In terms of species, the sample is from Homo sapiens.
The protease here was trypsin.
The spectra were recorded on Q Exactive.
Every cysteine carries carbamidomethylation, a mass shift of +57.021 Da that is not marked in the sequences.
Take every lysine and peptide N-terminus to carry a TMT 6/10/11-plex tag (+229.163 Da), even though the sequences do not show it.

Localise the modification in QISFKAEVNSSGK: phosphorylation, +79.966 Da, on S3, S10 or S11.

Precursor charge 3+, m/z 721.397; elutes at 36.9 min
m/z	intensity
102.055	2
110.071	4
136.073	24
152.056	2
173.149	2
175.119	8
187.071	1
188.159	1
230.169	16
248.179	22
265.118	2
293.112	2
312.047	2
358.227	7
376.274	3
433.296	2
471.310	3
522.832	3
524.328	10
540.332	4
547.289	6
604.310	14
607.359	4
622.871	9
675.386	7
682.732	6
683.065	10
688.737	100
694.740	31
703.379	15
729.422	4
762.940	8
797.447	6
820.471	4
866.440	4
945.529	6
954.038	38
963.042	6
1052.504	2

Looking at y4 at 607.359, y10++ at 762.940 and y6 at 820.471, the match is with S3, not with S10. The evidence from y4 at 607.359, y10++ at 762.940 and y6 at 820.471 fits S3 and not S11. Answer: S3 (QIS(ph)FKAEVNSSGK).

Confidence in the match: 0.99
Assignments: immonium E (102.055), cleaved tag (230.169), b1 (358.227), y1 (376.274), y2 (433.296), b2 (471.310), b5-H3PO4++ (522.832), b3-H3PO4 (540.332), y4 (607.359), b7-H3PO4++ (622.871), prec-H3PO4+++ (688.737), b9-H3PO4++ (729.422), y10++ (762.940), y11-H3PO4++ (797.447), y6 (820.471)